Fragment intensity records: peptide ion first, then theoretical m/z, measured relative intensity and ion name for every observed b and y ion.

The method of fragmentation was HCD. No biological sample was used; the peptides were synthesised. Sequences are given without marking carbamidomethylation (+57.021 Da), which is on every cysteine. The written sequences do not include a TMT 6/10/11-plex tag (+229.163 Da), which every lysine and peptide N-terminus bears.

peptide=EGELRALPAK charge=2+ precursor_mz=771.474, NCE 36
```
359.213 = 23 b1
376.276 = 53 y1
416.234 = 7 b2
442.798 = 7 y6^2+
447.313 = 7 y2
499.340 = 70 y7^2+
544.366 = 100 y3
545.277 = 32 b3
592.372 = 91 y9^2+
657.450 = 24 y4
658.361 = 10 b4
728.487 = 32 y5
814.462 = 25 b5
885.499 = 6 b6
997.672 = 23 y7
998.583 = 25 b7
1166.673 = 20 b9
1183.736 = 21 y9
```

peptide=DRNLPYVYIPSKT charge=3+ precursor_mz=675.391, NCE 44
```
251.153 = 20 b2^2+
308.174 = 36 b3^2+
331.208 = 9 y4^2+
345.197 = 14 b1
364.716 = 19 b4^2+
413.243 = 71 b5^2+
477.323 = 23 y2
494.774 = 100 b6^2+
501.298 = 7 b2
544.309 = 37 b7^2+
564.355 = 39 y3
615.341 = 6 b3
625.840 = 10 b8^2+
661.408 = 79 y4
728.425 = 6 b4
774.492 = 5 y5
825.478 = 2 b5
937.556 = 2 y6
988.541 = 17 b6
1087.610 = 9 b7
1250.673 = 4 b8
```

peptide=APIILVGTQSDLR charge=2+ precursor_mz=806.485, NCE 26
```
175.119 = 14 y1
288.203 = 94 y2
301.207 = 100 b1
398.260 = 4 b2
403.230 = 1 y3
490.262 = 1 y4
511.344 = 12 b3
618.321 = 1 y5
624.428 = 17 b4
656.385 = 3 y12^2+
719.368 = 2 y6
737.512 = 16 b5
776.390 = 13 y7
```

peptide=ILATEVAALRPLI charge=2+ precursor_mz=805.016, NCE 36
```
245.186 = 4 y2
342.239 = 25 y3
343.254 = 100 b1
456.338 = 52 b2
498.340 = 8 y4
527.375 = 32 b3
611.424 = 5 y5
628.423 = 12 b4
633.893 = 2 y12^2+
634.400 = 74 b10^2+
682.461 = 8 y6
682.927 = 2 b11^2+
739.469 = 15 b12^2+
753.498 = 13 y7
757.466 = 28 b5
852.567 = 18 y8
856.534 = 15 b6
927.571 = 14 b7
981.609 = 9 y9
998.608 = 14 b8
1082.657 = 17 y10
1111.692 = 6 b9
1153.694 = 27 y11
1266.778 = 36 y12
1267.794 = 17 b10
```

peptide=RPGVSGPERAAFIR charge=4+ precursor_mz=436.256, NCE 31
```
175.119 = 45 y1
193.639 = 14 b1^2+
218.139 = 1 y3^2+
270.676 = 2 b3^2+
288.203 = 8 y2
320.211 = 2 b4^2+
320.519 = 7 y8^3+
339.526 = 1 y9^3+
363.727 = 4 b5^2+
367.227 = 37 y6^2+
368.537 = 2 y10^3+
386.271 = 5 b1
389.226 = 29 b9^3+
392.237 = 62 b6^2+
412.905 = 4 b10^3+
431.748 = 17 y7^2+
435.271 = 20 y3
440.764 = 4 b7^2+
452.918 = 5 y13^3+
480.275 = 20 y8^2+
485.607 = 50 b12^3+
505.285 = 50 b8^2+
506.309 = 29 y4
508.785 = 29 y9^2+
552.301 = 100 y10^2+
577.346 = 36 y5
601.836 = 12 y11^2+
630.346 = 10 y12^2+
678.873 = 20 y13^2+
727.907 = 11 b12^2+
783.467 = 1 b6
```

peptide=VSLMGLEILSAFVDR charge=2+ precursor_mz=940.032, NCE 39
```
175.119 = 100 y1
290.146 = 8 y2
329.239 = 56 b1
389.214 = 4 y3
416.271 = 71 b2
529.355 = 42 b3
536.283 = 10 y4
607.320 = 10 y5
660.395 = 33 b4
694.352 = 14 y6
717.417 = 51 b5
807.436 = 13 y7
830.501 = 30 b6
920.520 = 27 y8
959.543 = 83 b7
1049.563 = 13 y9
1072.627 = 28 b8
1162.647 = 7 y10
1185.711 = 9 b9
1219.668 = 33 y11
1272.744 = 4 b10
1343.781 = 2 b11
1350.709 = 25 y12
1463.793 = 13 y13
1550.825 = 39 y14
1704.944 = 8 b14
```

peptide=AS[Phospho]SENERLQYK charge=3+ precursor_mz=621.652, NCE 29
```
301.207 = 16 b1
376.276 = 38 y1
468.206 = 14 b2
468.795 = 48 y5^2+
533.316 = 13 y6^2+
539.339 = 30 y2
542.237 = 11 b7^2+
590.338 = 90 y7^2+
654.859 = 12 y8^2+
662.808 = 10 b9^2+
667.398 = 22 y3
684.280 = 15 b4
698.375 = 100 y9^2+
780.482 = 15 y4
```

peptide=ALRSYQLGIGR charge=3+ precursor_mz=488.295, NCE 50
```
175.119 = 87 y1
232.140 = 26 y2
285.700 = 18 b3^2+
301.207 = 100 b1
329.216 = 8 b4^2+
345.224 = 8 y3
402.246 = 53 y4
410.748 = 9 b5^2+
414.291 = 47 b2
474.777 = 23 b6^2+
515.330 = 29 y5
525.296 = 2 y9^2+
531.319 = 4 b7^2+
559.830 = 3 b8^2+
643.389 = 9 y6
806.452 = 10 y7
820.488 = 7 b5
893.484 = 16 y8
948.546 = 5 b6
```

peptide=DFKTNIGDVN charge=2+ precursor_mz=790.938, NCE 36
```
345.197 = 16 b1
492.266 = 3 b2
532.811 = 37 b5^2+
589.353 = 12 b6^2+
617.863 = 10 b7^2+
675.377 = 100 b8^2+
724.911 = 8 b9^2+
849.523 = 1 b3
1064.614 = 2 b5
1236.679 = 1 y9
```

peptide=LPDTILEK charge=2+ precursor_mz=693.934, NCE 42
```
343.254 = 100 b1
376.276 = 51 y1
505.318 = 39 y2
555.334 = 35 b3
618.402 = 48 y3
656.382 = 17 b4
731.486 = 13 y4
769.466 = 8 b5
832.534 = 30 y5
882.550 = 6 b6
947.561 = 9 y6
1011.592 = 4 b7
1044.614 = 53 y7
```

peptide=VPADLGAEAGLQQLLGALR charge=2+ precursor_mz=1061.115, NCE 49
```
175.119 = 65 y1
288.203 = 10 y2
329.239 = 100 b1
359.240 = 6 y3
416.262 = 17 y4
426.291 = 6 b2
497.328 = 4 b3
529.346 = 11 y5
612.355 = 57 b4
642.430 = 11 y6
725.440 = 7 b5
770.488 = 7 y7
853.498 = 12 b7
898.547 = 4 y8
982.541 = 10 b8
1011.631 = 3 y9
1053.578 = 6 b9
1068.652 = 8 y10
1110.599 = 10 b10
1139.690 = 14 y11
1223.683 = 2 b11
1268.732 = 3 y12
1339.769 = 3 y13
1396.791 = 6 y14
1509.875 = 12 y15
1624.902 = 1 y16
1792.992 = 3 y18
```